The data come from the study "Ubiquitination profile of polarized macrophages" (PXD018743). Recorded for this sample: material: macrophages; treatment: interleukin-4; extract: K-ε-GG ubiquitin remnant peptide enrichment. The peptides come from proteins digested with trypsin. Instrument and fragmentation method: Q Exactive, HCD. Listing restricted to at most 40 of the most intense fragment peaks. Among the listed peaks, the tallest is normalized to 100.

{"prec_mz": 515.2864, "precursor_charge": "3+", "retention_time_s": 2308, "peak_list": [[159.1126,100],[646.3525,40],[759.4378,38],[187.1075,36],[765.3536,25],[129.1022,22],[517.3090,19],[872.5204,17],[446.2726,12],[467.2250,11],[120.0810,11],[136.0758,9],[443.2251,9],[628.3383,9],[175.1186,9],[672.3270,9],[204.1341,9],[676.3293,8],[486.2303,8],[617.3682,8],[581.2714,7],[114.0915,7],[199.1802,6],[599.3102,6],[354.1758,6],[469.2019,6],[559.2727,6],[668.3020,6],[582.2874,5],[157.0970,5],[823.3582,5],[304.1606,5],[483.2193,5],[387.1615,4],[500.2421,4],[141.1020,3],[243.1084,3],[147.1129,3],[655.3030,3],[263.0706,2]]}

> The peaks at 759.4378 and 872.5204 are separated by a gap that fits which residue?
The gap equals 113.0826 and corresponds to leucine or isoleucine (L/I), which has a residue mass of 113.0841.

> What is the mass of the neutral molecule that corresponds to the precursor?
1542.837 Da, where the mass equals 3 times (m/z − 1.00728).

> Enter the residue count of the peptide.
14 residues long.

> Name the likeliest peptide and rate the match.
SVVGSNQLIEAK[+114.0429]GK - 99%

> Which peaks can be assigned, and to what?
129.1022 → y1-18
147.1129 → y1
157.0970 → int(VG)
159.1126 → a2
187.1075 → b2
204.1341 → y2
243.1084 → int(NQ)
387.1615 → int(GSNQ)
443.2251 → int(EAK[+114.0429])
446.2726 → y3
517.3090 → y4
628.3383 → y5-18
646.3525 → y5
655.3030 → b7-17
672.3270 → b7
759.4378 → y6
872.5204 → y7

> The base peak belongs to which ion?
At m/z 159.1126: a2, corresponding to the first 2 residues (SV), charge 1+, minus CO.